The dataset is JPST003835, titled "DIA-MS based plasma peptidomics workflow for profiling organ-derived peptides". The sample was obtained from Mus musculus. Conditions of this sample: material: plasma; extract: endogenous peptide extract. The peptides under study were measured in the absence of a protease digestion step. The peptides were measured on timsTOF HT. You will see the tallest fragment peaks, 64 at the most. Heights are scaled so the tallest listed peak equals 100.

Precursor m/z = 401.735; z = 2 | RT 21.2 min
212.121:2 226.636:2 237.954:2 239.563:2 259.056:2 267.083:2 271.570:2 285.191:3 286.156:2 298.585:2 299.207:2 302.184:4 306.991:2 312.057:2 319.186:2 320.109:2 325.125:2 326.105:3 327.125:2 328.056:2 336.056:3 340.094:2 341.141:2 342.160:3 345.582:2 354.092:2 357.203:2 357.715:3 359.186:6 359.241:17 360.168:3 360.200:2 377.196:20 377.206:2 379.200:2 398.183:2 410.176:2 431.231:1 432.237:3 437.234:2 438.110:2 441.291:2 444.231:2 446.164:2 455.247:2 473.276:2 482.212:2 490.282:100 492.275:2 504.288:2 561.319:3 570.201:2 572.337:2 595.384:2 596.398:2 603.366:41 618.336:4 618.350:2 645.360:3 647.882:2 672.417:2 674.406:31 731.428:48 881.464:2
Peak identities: 490.282 -> y4, 731.428 -> y7, 603.366 -> y5, 674.406 -> y6, 359.241 -> y3, 359.186 -> MAR internal, 302.184 -> y5^2+, 444.231 -> b5
Top candidate: AGAIMARI
Conf.: 99%
Mods: none | Formula: C34H63N11O9S | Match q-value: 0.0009 | Residues the ladder does not order: A6-I8